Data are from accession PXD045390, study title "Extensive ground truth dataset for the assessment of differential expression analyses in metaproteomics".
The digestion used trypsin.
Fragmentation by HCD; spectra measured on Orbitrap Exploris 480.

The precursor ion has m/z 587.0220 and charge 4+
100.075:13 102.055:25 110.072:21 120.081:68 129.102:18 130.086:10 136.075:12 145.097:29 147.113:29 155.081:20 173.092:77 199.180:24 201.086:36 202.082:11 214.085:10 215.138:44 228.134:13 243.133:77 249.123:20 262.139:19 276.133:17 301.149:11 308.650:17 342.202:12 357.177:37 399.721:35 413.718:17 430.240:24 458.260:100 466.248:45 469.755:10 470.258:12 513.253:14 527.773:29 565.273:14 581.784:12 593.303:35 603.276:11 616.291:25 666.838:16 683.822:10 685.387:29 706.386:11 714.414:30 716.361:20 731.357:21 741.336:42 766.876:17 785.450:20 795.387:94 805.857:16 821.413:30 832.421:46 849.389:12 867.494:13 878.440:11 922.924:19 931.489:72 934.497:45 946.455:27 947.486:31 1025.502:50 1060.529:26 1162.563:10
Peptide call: AENSVFTGHDMTNHAEMNLVK - 0.60
What each peak is: 173.092 = a(2), 120.081 = immonium F, 201.086 = b(2), 147.113 = y(1), 102.055 = immonium E, 110.072 = immonium H, 716.361 = y(6)-NH3, 922.924 = y(16)++, 129.102 = y(1)-H2O, 849.389 = y(15)++, 130.086 = y(1)-NH3
Probably mixed in: IEVM(+15.99)NIPVDK [z=2] - 243.133 = b(2), 262.139 = y(2), 342.202 = b(3), 458.260 = y(4), 603.276 = b(5), 685.387 = y(6), 832.421 = y(7), 931.489 = y(8), 1060.529 = y(9)